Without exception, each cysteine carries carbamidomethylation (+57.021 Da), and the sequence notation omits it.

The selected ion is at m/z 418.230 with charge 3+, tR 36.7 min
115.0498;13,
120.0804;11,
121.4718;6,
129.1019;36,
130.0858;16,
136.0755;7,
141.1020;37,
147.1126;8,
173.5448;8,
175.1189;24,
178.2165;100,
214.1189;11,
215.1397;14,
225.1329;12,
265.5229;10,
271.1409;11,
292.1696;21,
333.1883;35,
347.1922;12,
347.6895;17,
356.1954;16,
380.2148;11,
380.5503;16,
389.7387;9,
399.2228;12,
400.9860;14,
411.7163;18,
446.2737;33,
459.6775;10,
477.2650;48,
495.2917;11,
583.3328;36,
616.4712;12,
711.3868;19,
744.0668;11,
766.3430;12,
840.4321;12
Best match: GK[+114.0429]LEQHLTGR
Confidence: firm, 99%
Molecular formula: C52H89N19O17
Monoisotopic mass: 1251.6684 Da
Cleavages seen: 8 of 9
From protein: Elongation factor-like GTPase 1 (EFL1, Q7Z2Z2)
Residues: 805-814
Species: Homo sapiens
Observed mass: 1251.668 Da
Residues whose order the peaks leave open: T8-G9
Assignments: 175.1189 y1+, 333.1883 y3+, 446.2737 y4+, 583.3328 y5+, 292.1696 y5++, 711.3868 y6+, 356.1954 y6++, 840.4321 y7+, 477.2650 y8++, 399.2228 y9+++, 347.1922 y6-H2O++, 347.6895 y6-NH3++, 411.7163 y7-H2O++, 215.1397 internal LT

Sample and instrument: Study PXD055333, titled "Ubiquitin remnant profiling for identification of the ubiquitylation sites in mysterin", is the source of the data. Origin (species): Homo sapiens. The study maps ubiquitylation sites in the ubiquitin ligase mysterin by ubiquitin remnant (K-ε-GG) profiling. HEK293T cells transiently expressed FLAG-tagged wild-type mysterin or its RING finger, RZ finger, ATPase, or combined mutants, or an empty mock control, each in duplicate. Conditions of this sample: strain: HEK293T; material: cells; genotype: mysterin RING finger mutant (H4014N) overexpression; extract: K-ε-GG ubiquitin remnant peptide enrichment. Proteolytic enzyme: trypsin. Instrument: Orbitrap Fusion Lumos; fragmentation: HCD.